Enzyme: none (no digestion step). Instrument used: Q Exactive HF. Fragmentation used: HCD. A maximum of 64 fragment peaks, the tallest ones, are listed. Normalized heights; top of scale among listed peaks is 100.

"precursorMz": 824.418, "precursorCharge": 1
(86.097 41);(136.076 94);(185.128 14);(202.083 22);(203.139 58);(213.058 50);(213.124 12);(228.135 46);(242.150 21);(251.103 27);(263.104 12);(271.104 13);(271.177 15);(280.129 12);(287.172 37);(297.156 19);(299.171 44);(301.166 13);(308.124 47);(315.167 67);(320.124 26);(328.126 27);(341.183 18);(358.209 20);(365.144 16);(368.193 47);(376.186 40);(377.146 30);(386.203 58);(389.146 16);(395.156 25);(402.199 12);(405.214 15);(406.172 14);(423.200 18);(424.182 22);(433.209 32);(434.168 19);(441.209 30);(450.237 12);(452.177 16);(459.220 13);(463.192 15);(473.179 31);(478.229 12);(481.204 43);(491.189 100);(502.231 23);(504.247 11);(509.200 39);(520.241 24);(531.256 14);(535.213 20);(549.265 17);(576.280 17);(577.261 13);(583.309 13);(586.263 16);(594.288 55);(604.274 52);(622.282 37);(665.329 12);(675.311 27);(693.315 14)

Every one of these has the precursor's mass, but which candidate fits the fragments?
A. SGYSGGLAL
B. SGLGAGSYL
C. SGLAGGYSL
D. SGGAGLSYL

The answer is A, SGYSGGLAL. Matched ions (b and y): 7 for A, 3 for B, 2 for C and 2 for D.

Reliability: firm
Peaks accounted for:
* 86.10 = imm L/I
* 136.08 = imm Y
* 185.13 = y2-H2O
* 202.08 = int. SGG
* 203.14 = y2
* 228.14 = int. GGL
* 242.15 = int. GLA
* 280.13 = a3
* 299.17 = int. GGLA
* 308.12 = b3
* 315.17 = int. SGGL
* 365.14 = int. GYSG
* 377.15 = b4-H2O
* 395.16 = b4
* 424.18 = a5
* 434.17 = b5-H2O
* 452.18 = b5
* 481.20 = a6
* 491.19 = b6-H2O
* 509.20 = b6
* 594.29 = a7
* 604.27 = b7-H2O
* 622.28 = b7
* 665.33 = a8
* 675.31 = b8-H2O
* 693.32 = b8